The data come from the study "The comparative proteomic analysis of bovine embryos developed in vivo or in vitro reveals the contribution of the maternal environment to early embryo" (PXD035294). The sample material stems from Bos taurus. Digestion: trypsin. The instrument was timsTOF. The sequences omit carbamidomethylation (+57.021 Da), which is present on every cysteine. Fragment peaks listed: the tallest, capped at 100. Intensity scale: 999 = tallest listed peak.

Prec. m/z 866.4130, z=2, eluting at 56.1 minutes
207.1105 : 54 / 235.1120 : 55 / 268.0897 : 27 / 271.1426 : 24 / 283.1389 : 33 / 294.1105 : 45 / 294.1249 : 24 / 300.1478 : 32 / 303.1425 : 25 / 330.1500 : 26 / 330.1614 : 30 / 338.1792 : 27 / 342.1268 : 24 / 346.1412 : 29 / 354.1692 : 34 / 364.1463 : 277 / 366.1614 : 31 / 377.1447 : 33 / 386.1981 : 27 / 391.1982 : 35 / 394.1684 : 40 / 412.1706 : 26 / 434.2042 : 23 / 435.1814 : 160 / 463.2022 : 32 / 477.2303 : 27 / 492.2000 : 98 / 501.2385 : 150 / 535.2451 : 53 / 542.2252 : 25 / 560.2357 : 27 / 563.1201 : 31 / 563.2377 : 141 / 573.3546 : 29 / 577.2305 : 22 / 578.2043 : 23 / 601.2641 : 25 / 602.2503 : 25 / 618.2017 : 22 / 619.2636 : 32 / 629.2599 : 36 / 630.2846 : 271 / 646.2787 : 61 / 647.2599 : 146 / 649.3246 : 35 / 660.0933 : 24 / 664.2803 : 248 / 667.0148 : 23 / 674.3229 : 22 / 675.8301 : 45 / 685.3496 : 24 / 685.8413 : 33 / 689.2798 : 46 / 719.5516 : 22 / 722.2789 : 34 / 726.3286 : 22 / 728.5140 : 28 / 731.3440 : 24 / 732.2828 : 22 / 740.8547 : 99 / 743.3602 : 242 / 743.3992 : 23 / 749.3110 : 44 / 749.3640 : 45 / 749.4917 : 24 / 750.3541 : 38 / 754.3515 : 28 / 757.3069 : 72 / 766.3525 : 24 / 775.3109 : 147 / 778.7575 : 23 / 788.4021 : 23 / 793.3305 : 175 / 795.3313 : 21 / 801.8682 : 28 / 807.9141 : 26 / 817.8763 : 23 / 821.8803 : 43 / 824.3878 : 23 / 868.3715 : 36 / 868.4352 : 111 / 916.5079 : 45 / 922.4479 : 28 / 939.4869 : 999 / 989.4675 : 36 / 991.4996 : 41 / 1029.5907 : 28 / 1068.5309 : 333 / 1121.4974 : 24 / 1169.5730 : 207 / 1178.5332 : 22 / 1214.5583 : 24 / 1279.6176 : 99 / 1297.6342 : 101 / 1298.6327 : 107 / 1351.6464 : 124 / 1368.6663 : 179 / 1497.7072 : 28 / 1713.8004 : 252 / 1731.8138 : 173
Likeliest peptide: AYEAQTEPVLEYYR - 99%
Calculated mass: 1730.8152 Da
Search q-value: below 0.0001
Protein match: GTP:AMP phosphotransferase AK3, mitochondrial (AK3, P08760)
Location: 175-188
Taxon: Bos taurus
Order taken from the database: A1-Y2, P8-V9, Y13-R14
Explained peaks: 207.11 -> a2, 338.18 -> y2, 346.14 -> b3-H2O, 364.15 -> b3, 435.18 -> b4, 501.24 -> y3, 535.25 -> a5, 563.24 -> b5, 630.28 -> y4, 646.28 -> b6-H2O, 647.26 -> b6-NH3, 649.32 -> y10++, 664.28 -> b6, 675.83 -> y11-H2O++, 726.33 -> y5-NH3, 740.85 -> y12-NH3++, 743.36 -> y5, 749.36 -> y12++, 775.31 -> b7-H2O, 793.33 -> b7, 821.88 -> y13-H2O++, 922.45 -> y7-NH3, 939.49 -> y7, 989.47 -> b9, 1068.53 -> y8, 1169.57 -> y9, 1214.56 -> b11-NH3, 1279.62 -> y10-H2O, 1297.63 -> y10, 1298.63 -> y10 isotope, 1351.65 -> y11-NH3, 1368.67 -> y11, 1497.71 -> y12, 1731.81 -> parent